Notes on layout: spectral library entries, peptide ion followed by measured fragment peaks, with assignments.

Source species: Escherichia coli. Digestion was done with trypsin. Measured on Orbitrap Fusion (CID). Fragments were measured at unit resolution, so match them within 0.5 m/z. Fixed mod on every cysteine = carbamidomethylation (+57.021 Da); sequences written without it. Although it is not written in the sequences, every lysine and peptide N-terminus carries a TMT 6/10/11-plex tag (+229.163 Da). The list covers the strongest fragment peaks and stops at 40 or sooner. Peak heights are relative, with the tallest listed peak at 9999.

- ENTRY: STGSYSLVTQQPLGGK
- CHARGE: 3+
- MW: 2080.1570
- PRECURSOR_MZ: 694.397
m/z (Th);rel. int.;ion
230.1;1631;
350.9;5849;y5(2+)
358.1;3159;
433.2;3361;y2
454.1;1225;
462.2;1212;
463.5;2024;b7(2+)
490.2;5883;y3
491.3;2333;y3 isotope
512.7;4069;
513.2;4553;b8(2+)
529.3;1874;y8(2+)
554.6;5048;
563.5;6689;b9(2+)
603.3;1493;y4
627.6;1839;b10(2+)
674.0;1604;
682.8;7494;
700.4;4099;y5
701.4;3186;
796.8;3257;b13(2+)
811.0;2766;
811.5;1445;y6-NH3
812.3;1178;
825.5;2719;
828.5;2871;y6
829.5;1605;y6 isotope
853.8;1341;b15(2+)
925.5;4213;b7
926.4;4428;
962.4;2470;
962.9;2358;
1024.5;9999;b8
1025.4;7016;b8 isotope
1026.4;1611;
1125.6;2311;b9
1126.6;1745;b9 isotope
1253.5;1226;b10
1381.7;2593;b11
1382.7;2715;b11 isotope
$$$$
Assignment confidence: near certain

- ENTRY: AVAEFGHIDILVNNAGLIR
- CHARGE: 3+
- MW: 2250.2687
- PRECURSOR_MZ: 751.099
m/z (Th);rel. int.;ion
457.1;933;
457.7;821;
458.3;503;
471.4;4738;b7(2+) or b3
527.8;936;b8(2+)
528.3;727;
585.6;8622;b9(2+)
600.3;1427;b4
601.2;551;b4 isotope
627.8;1129;
628.6;1060;
642.1;9999;b10(2+)
643.4;850;y6
644.3;586;
684.3;515;
698.6;6235;b11(2+)
699.4;969;
734.3;666;
739.3;830;
740.2;685;
804.4;1860;b6
805.4;2229;b13(2+)
826.7;926;y15(2+)
856.5;2842;y8
857.5;2063;
858.6;735;
862.5;548;
898.1;819;
926.3;740;
969.5;2863;y9
970.6;2281;
983.2;526;
1039.4;1020;b18(2+)
1082.6;1031;y10
1083.7;879;y10 isotope
1197.6;2359;y11
1198.6;2466;
1199.6;556;
1310.8;637;y12
1311.7;707;
$$$$
Assignment confidence: near certain